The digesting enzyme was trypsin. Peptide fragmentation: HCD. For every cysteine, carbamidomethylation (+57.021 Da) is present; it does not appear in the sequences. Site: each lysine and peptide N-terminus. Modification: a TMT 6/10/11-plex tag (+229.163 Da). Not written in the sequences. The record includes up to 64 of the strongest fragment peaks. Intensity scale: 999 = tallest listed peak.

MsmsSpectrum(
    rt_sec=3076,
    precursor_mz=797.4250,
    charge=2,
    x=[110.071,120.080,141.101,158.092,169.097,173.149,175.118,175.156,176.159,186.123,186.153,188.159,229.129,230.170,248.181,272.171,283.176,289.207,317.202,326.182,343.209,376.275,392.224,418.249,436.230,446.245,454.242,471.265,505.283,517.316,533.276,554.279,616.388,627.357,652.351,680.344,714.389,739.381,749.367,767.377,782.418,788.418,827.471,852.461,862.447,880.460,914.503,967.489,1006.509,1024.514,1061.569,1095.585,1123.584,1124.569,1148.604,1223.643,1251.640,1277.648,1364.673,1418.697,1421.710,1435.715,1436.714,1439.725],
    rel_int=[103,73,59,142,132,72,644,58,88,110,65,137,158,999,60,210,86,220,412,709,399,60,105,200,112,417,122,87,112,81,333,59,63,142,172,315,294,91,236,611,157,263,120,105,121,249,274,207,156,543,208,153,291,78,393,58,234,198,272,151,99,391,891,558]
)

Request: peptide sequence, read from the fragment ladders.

Taking the precursor at m/z 797.4250 with its charge of 2+, we get a neutral mass of 1592.835 Da.

Series: y; read from: C-terminus; start: water plus a proton (19.018):
y1 175.118: +156.100 = R
y3 343.209: +168.091 = a gap consistent with A + P
y4 471.265: +128.056 = Q
y? 627.357: +156.092 = a gap consistent with R, or G + V
y? 714.389: +87.032 = S
y? 827.471: +113.082 = L/I
y? 914.503: +87.032 = S
y? 1061.569: +147.066 = F
y? 1148.604: +87.035 = S
y? 1277.648: +129.044 = E
Beyond the last y ion, up to the whole peptide (MH+): 316.19 = S with the terminal +229.16

b-ion series, N-terminus onward, starting at 1.007 (a proton):
b1 317.202: +316.195 = S with the terminal +229.16
b2 446.245: +129.043 = E
b3 533.276: +87.031 = S
b4 680.344: +147.068 = F
b5 767.377: +87.033 = S
b6 880.460: +113.083 = L/I
b7 967.489: +87.029 = S
b8 1024.514: +57.025 = G
b9 1123.584: +99.070 = V
b10 1251.640: +128.056 = Q
Delta (MH+ - H2O - last b): 324.19 = a gap, left open

So far the sequence reads SESFSLSGVQ{168.091}R, with masses in place of the unread parts. Mass does not tell L from I, so L stands for either.

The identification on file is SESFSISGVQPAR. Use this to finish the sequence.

168.091 = PA (calculated 168.090)
Calculated mass 1592.836 Da; observed 1592.835 Da.

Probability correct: 99%
Marked peaks: 230.17 tag ion, 326.18 y3-NH3, 175.12 y1, 767.38 b5, 1024.51 b8, 446.25 b2, 317.20 b1, 343.21 y3, 1148.60 y11, 533.28 b3, 680.34 b4, 714.39 y7, 1123.58 b9, 914.50 y9, 788.42 precursor-H2O²⁺, 880.46 b6, 749.37 b5-H2O, 1251.64 b10, 289.21 a1, 1061.57 y10, 967.49 b7, 418.25 a2, 1277.65 y12, 652.35 a4, 229.13 y2-NH3, 1006.51 b8-H2O, 1095.59 a9, 158.09 y1-NH3, 627.36 y6, 169.10 internal PA, 454.24 y4-NH3, 862.45 b6-H2O, 827.47 y8, 505.28 a3, 852.46 a6, 739.38 a5, 471.27 y4, 120.08 imm(F), 141.10 internal PA-CO, 1223.64 a10